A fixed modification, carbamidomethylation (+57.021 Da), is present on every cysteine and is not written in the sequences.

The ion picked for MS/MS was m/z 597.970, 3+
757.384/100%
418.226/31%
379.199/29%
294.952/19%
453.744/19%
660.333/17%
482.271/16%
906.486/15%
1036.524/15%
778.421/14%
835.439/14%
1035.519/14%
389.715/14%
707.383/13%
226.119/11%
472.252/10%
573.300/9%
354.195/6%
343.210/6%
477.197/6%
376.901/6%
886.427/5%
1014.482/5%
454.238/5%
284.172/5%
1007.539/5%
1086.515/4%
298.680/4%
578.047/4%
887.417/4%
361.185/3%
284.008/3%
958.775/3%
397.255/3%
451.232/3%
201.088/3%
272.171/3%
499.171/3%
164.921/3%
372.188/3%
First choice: RPVEPQAGAEPSTEAPR, probability 99%
Formula: C75H122N24O27
Protein match: ATP-dependent DNA helicase PIF1 (PIF1, Q9H611)
Assigned peaks:
AE internal: 201.088
PQ internal: 226.119
y2: 272.171
y3: 343.210
b6++: 354.195
y7++: 379.199
b7++: 389.715
b8++: 418.226
b9++: 453.744
y4-H2O: 454.238
y4: 472.252
b4: 482.271
y5: 573.300
y6: 660.333
b6: 707.383
y7: 757.384
b7: 778.421
b8: 835.439
y8: 886.427
b9: 906.486
y10: 1014.482
b10: 1035.519
b10 M+1: 1036.524

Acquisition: The biological material was derived from Homo sapiens. Protease for the digest: trypsin. Ion dissociation was performed by HCD.